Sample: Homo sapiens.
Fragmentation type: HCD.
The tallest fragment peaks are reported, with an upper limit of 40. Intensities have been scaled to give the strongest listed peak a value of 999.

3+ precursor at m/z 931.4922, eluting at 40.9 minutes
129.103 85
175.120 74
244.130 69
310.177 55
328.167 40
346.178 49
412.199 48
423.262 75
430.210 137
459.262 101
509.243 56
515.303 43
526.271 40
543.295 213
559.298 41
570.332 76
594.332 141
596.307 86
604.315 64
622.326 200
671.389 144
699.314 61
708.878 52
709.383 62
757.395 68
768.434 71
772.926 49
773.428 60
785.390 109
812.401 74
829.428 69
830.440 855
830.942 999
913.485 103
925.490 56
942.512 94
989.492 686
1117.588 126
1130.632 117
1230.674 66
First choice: SMLNTVIFARDKWLKPGGLMFPDR - 90%
Modified residues: none
Formula: C128H202N34O32S2
Monoisotopic mass: 2791.4666 Da
Bond coverage: 7 of 23
Protein match: Protein arginine N-methyltransferase 8 (PRMT8, Q9NR22)
Position in protein: 195-218
Species: Homo sapiens
Order not fixed by the main ion series: S1-R10, P16-D23
Annotation: 830.942 (y(14)^2+ iso1); 830.440 (y(14)^2+); 989.492 (y(9)); 543.295 (int. DKWL); 430.210 (int. DKW); 1117.588 (y(10)); 942.512 (b(16)-NH3^2+); 175.120 (y(1)); 1230.674 (y(11)); 709.383 (y(12)^2+ iso1); 773.428 (y(13)^2+ iso1); 925.490 (precursor-H2O^3+); 708.878 (y(12)^2+); 772.926 (y(13)^2+); 559.298 (y(10)^2+)